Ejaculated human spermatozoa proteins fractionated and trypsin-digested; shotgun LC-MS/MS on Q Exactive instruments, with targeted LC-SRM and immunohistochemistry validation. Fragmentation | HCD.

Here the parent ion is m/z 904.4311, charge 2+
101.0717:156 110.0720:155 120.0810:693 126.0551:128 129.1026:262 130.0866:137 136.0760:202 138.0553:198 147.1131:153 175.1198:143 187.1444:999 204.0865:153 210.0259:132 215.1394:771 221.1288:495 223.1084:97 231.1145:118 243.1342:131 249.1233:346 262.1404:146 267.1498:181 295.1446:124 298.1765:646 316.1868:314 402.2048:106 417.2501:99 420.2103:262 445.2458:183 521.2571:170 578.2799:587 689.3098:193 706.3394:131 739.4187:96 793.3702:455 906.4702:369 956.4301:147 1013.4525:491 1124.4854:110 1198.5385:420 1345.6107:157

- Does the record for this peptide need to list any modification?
  None.

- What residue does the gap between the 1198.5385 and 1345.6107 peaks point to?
  A residue mass of 147.0684, that of phenylalanine (F), matches the observed gap of 147.0722.

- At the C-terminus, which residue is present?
  Lysine, K.

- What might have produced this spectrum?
  TLTFFGQGYSQGTGTDK, almost certain

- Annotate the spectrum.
  imm Q at 101.0717 | imm F at 120.0810 | y(1)-H2O at 129.1026 | y(1)-NH3 at 130.0866 | imm Y at 136.0760 | y(1) at 147.1131 | a(2) at 187.1444 | b(2) at 215.1394 | internal TF-CO at 221.1288 | internal TF-H2O at 231.1145 | internal TF at 249.1233 | y(2) at 262.1404 | internal FF-CO at 267.1498 | internal FF at 295.1446 | b(3)-H2O at 298.1765 | b(3) at 316.1868 | y(4) at 420.2103 | b(4)-H2O at 445.2458 | y(5) at 521.2571 | y(6) at 578.2799 | y(7)-NH3 at 689.3098 | y(7) at 706.3394 | y(8) at 793.3702 | y(9) at 956.4301 | y(10) at 1013.4525 | y(11)-NH3 at 1124.4854 | y(12) at 1198.5385 | y(13) at 1345.6107

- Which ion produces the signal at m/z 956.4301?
  The identity of the m/z 956.4301 peak is y(9): the last 9 residues (YSQGTGTDK), charge 1+.

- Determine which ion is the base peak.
  The ion a(2) gives the peak at m/z 187.1444; it corresponds to the first 2 residues (TL), charge 1+, minus CO.

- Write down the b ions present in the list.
  b2 and b3.